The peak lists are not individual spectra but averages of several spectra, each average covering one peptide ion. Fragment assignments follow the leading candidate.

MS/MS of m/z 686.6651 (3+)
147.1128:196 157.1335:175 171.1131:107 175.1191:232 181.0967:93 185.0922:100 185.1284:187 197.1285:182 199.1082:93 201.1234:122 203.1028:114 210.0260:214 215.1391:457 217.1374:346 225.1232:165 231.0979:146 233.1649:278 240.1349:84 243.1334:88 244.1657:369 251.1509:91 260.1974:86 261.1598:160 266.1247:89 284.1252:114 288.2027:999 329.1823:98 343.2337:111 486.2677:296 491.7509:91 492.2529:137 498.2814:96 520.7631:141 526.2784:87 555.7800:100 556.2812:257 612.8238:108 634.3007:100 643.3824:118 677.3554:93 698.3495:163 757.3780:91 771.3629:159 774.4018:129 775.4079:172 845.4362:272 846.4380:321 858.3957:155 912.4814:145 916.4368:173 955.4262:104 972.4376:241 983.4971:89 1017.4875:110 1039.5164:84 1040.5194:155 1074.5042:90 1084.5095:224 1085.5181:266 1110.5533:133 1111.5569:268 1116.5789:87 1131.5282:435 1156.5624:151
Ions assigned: 147.1128: y1 | 157.1335: a2 | 185.1284: b2 | 201.1234: y2-NH3 | 634.3007: y6 | 771.3629: y7 | 858.3957: y8 | 972.4376: y9 | 1085.5181: y10 | 1156.5624: y11
Top hit: LATEMGADLAINSHTEDAAK - probable, 90%
PTMs: none
Chemical formula: C85H140N24O33S
Calculated mass: 2056.9735 Da
Explained intensity: 15%
Cleavages seen: 8 of 19
From protein: Alcohol dehydrogenase, propanol-preferring (adhP, P39451)
Protein's organism: Escherichia coli
Order taken from the database: L1-A2, T3-L9, T15-A19

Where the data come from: Organism(s): Escherichia coli. Precursor fragmentation: HCD.